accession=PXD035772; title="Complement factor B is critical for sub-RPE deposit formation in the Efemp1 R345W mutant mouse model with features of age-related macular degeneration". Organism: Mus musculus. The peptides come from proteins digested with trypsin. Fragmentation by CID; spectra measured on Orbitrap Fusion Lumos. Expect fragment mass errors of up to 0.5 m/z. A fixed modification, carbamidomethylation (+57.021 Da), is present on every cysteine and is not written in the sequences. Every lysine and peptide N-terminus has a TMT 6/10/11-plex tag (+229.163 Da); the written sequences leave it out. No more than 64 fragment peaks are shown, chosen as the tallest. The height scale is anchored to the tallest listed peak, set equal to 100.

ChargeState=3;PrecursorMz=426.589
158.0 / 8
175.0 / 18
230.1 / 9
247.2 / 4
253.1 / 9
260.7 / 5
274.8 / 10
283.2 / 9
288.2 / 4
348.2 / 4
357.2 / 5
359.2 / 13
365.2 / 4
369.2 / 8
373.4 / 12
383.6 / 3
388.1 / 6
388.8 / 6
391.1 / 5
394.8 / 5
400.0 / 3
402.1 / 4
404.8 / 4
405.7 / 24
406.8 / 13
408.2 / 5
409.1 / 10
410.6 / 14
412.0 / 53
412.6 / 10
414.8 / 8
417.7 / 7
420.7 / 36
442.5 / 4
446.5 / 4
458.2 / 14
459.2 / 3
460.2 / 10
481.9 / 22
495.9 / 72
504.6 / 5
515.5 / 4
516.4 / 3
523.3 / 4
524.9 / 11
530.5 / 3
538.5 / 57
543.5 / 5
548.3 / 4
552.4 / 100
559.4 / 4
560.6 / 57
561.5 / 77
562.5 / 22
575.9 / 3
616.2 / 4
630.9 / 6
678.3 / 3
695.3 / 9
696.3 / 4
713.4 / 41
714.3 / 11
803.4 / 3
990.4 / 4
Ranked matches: unassigned
Precursor neutral mass: 1276.745 Da